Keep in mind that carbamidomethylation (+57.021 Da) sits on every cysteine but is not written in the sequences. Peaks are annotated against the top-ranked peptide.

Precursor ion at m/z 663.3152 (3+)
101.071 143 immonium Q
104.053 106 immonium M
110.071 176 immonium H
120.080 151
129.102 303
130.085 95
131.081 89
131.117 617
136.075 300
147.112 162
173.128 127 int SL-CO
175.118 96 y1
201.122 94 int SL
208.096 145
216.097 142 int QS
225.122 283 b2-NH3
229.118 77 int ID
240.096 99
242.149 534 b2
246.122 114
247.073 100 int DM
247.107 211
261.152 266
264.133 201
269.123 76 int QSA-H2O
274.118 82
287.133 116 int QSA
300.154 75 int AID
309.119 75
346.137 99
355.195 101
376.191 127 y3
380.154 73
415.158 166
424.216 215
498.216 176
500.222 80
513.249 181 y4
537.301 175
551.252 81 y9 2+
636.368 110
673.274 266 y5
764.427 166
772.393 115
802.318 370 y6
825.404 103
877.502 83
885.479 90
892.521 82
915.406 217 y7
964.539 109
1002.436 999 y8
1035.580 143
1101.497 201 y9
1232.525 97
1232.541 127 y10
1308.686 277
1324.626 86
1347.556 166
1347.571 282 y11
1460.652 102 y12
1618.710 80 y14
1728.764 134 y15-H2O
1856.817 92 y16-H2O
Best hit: LQQSAIDMVSLECHNSR
Match confidence: 0.99
Alternatives: none found
Chemical formula: C80H134N26O29S2 | Precursor mass error: -0.7 ppm | Explained intensity: 49% | Bonds covered: 13 of 16 | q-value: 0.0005 | Residues whose order the peaks leave open: L1-Q2, S4-A5, N15-S16

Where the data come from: The protein sample was treated with trypsin for digestion. Note that the instrument was Q Exactive. The peak lists were processed by MaxQuant, which moves fragments of known charge to their 1+ m/z.